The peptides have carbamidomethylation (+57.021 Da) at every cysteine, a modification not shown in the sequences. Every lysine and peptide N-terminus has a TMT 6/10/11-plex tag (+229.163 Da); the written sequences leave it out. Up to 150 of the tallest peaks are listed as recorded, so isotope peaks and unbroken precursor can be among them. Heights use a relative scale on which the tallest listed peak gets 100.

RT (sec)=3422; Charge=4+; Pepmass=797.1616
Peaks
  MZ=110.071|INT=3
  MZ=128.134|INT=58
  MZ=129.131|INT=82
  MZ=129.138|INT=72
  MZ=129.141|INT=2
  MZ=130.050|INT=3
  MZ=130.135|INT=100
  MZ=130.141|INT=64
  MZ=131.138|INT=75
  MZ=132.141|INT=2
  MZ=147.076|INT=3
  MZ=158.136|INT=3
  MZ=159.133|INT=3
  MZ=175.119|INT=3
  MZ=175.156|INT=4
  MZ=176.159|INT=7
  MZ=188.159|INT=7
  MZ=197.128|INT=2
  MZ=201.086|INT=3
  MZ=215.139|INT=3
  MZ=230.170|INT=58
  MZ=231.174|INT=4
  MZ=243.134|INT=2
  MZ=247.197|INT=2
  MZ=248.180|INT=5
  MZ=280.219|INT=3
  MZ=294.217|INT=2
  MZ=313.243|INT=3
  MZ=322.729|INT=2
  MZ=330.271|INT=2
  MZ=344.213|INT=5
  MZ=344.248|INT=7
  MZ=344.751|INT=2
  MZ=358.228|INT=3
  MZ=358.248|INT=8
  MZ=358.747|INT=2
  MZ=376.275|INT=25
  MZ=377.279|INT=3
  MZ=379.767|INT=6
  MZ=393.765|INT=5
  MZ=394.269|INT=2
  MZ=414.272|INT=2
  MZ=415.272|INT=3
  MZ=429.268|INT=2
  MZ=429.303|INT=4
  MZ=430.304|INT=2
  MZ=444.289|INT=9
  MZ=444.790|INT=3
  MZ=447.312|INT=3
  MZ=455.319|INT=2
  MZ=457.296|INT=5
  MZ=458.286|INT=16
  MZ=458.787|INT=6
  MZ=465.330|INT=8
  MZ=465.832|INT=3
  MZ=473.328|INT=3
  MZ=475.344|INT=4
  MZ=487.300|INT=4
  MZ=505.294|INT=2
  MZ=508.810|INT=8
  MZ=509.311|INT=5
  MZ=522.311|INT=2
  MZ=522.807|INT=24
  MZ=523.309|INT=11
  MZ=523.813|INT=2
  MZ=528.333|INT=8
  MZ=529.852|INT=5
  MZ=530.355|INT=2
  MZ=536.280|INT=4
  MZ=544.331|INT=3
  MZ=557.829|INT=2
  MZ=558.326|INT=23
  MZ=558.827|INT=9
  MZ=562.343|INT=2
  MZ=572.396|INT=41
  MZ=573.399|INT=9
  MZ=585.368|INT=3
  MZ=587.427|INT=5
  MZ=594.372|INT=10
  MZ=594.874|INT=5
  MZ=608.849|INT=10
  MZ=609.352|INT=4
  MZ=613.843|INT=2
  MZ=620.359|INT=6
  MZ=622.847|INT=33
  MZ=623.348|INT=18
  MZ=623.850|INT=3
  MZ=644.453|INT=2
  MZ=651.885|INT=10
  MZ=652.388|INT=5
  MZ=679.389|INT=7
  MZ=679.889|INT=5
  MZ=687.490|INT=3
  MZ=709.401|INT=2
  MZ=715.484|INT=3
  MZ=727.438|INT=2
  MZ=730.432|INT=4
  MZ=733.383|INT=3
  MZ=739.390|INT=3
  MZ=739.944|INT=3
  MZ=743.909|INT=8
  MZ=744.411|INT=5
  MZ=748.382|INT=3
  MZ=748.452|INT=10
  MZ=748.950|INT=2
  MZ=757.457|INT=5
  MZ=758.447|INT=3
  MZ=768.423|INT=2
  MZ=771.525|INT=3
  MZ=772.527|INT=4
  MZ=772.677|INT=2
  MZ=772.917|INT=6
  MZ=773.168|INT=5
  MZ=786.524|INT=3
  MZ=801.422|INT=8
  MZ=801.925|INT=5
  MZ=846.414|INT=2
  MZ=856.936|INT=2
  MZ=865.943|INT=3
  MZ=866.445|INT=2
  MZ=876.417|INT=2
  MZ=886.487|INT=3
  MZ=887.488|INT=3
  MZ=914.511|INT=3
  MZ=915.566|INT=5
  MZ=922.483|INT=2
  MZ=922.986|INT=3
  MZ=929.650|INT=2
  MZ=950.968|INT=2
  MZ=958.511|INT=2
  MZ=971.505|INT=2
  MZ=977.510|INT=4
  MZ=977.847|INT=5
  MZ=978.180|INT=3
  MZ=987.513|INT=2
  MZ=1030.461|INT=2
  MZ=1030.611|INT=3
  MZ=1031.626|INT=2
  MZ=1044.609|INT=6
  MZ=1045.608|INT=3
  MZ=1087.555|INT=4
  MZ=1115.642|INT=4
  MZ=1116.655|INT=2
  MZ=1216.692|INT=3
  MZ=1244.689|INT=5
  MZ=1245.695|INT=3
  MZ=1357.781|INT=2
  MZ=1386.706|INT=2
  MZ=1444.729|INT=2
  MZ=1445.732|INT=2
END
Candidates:
1. KGAAEEAELEDS[+79.9663]DDEEKPVK	99%
Elemental formula: C122[13C]16H226N27[15N]4O51P; Precursor mass error: -0.8 ppm; Matched intensity: 77%; Cleavages seen: 19 of 19; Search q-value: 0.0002; Protein: Tuftelin-interacting protein 11 (TFIP11, Q9UBB9); Position in protein: 87-106; Protein's organism: Homo sapiens
Ion assignments: 128.13 is tag reporter; 129.13 is tag reporter; 129.14 is tag reporter; 129.14 is tag reporter; 130.14 is tag reporter; 130.14 is tag reporter; 131.14 is tag reporter; 132.14 is tag reporter isotope; 197.13 is int. PV; 201.09 is int. AE; 215.14 is int. EL-CO; 230.17 is cleaved tag; 231.17 is cleaved tag isotope; 243.13 is int. EL; 294.22 is b1^2; 322.73 is b2^2; 358.25 is b3^2; 358.75 is b3^2 isotope; 376.28 is y1; 377.28 is y1 isotope; 393.77 is b4^2; 394.27 is b4^2 isotope; 455.32 is int. KP; 458.29 is b5^2; 458.79 is b5^2 isotope; 465.33 is y4^2; 465.83 is y4^2 isotope; 475.34 is y2; 522.81 is b6^2; 523.31 is b6^2 isotope; 523.81 is b6^2 2nd isotope; 529.85 is y5^2; 530.36 is y5^2 isotope; 558.33 is b7^2; 558.83 is b7^2 isotope; 572.40 is y3; 573.40 is y3 isotope; 585.37 is y6-H2O^2; 587.43 is b1; 594.37 is y6^2; 594.87 is y6^2 isotope; 613.84 is b8-H2O^2; 622.85 is b8^2; 623.35 is b8^2 isotope; 623.85 is b8^2 2nd isotope; 644.45 is b2; 651.89 is y7^2; 652.39 is y7^2 isotope; 679.39 is b9^2; 679.89 is b9^2 isotope; 687.49 is a3; 709.40 is y8^2; 715.48 is b3; 743.91 is b10^2; 744.41 is b10^2 isotope; 786.52 is b4; 801.42 is b11^2; 801.93 is b11^2 isotope; 865.94 is y11-H3PO4^2; 866.45 is y11-H3PO4^2 isotope; 876.42 is b12-NH3^2; 915.57 is b5; 922.48 is y12-H3PO4^2; 922.99 is y12-H3PO4^2 isotope; 929.65 is y4; 950.97 is b14-H3PO4^2; 1044.61 is b6; 1045.61 is b6 isotope; 1115.64 is b7; 1116.66 is b7 isotope; 1216.69 is a8; 1244.69 is b8; 1245.70 is b8 isotope; 1357.78 is b9

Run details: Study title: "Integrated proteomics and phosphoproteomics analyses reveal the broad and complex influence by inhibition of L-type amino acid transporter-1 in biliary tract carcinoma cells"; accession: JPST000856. Sample: Homo sapiens. Sample details: strain: KKU-100; material: biliary tract cancer cells; extract: IMAC phosphopeptide enrichment. Digestion: trypsin. MS used: Q Exactive.